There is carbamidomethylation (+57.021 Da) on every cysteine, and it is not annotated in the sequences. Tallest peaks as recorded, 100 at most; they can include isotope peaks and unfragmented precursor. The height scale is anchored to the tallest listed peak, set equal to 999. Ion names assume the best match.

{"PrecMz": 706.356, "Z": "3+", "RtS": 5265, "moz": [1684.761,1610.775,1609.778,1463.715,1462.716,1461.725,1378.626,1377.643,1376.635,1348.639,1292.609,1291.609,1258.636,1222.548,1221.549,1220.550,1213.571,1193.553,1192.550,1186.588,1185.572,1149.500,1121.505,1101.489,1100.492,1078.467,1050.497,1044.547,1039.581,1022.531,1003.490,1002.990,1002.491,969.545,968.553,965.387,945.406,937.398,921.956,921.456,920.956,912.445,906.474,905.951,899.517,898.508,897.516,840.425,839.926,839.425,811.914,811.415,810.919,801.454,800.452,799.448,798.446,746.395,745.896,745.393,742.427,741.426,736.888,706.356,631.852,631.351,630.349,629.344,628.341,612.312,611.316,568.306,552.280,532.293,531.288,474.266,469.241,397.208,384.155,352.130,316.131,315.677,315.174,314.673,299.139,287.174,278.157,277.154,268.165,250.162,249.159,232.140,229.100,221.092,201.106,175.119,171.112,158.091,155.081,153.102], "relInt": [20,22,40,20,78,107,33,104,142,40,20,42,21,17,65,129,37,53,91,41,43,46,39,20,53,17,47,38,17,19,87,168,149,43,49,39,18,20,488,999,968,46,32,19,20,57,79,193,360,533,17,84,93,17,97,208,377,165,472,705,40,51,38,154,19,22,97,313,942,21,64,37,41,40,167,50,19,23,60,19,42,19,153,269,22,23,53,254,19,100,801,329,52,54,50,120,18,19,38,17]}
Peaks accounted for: -
Ranked matches: not identified
Observed mass: 2116.046 Da

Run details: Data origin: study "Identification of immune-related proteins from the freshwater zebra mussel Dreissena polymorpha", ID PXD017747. The specimen is from Dreissena polymorpha. Peptides were produced with trypsin as the protease. Spectra from Q Exactive HF.